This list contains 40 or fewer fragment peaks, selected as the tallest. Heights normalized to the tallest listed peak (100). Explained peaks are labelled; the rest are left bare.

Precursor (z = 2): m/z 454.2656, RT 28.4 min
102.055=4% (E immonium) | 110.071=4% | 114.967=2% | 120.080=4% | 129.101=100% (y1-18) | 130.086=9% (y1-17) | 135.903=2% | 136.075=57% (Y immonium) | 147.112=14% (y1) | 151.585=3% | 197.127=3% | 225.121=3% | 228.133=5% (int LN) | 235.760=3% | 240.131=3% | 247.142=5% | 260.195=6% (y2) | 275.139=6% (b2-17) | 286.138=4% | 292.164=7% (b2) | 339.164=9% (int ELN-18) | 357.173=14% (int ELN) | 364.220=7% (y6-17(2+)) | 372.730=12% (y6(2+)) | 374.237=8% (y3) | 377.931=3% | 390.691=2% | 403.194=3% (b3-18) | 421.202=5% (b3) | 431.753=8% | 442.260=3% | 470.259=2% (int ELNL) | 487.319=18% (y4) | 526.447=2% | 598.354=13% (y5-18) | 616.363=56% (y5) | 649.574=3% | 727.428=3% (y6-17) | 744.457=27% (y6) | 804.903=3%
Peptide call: YKELNLK, 0.99
Modifications: none | Calculated monoisotopic mass: 906.5175 Da | Mass error: -0.9 ppm | Share of listed intensity explained: 87% | Protein: Arsenate reductase family protein (GXM18_05625, A0ABX6J873) | Location: 63-69 | Protein's organism: Blautia producta | Residues the ladder does not order: none

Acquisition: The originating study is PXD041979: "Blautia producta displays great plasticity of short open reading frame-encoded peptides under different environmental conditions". Sample species: Blautia producta ATCC 27340 = DSM 2950. The sample: strain: DSM 2950; genome: CP039126; material: cells; time: exponential phase; medium: YCFA; extract: low-molecular-weight fraction, basic depletion (ACN/TEAB). The peptides come from proteins digested with trypsin. The fragments were produced by HCD.